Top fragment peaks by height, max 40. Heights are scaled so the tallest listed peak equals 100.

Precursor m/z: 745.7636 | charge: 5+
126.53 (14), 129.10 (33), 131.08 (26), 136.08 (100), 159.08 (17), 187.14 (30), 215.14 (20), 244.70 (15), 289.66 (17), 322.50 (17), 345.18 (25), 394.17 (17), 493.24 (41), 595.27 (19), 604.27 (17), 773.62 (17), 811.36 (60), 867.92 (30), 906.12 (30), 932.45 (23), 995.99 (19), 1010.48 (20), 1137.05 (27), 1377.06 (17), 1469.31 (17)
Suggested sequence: TLYREFAENEAKPIAQEIDEEERFPQETVDK (prob. 60%); something unlisted (prob. 40%)
Neutral mass: 3723.782 Da
Peak labels:
129.10: y1-H2O+
136.08: imm. Y
187.14: a2+
215.14: b2+
811.36: y13++
867.92: y14++
932.45: y15++
995.99: b17++
1010.48: b8+
1137.05: y19++

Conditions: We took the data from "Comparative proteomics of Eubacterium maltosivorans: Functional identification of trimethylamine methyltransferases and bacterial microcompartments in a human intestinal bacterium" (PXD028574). Organism: Eubacterium maltosivorans. The sample: material: cells; medium: basal medium with 2.5 g/L peptone and 2.5 g/L yeast extract; time: late exponential phase. Cleaved with trypsin. Tandem mass spectra were obtained on Orbitrap Exploris 480 by means of HCD fragmentation.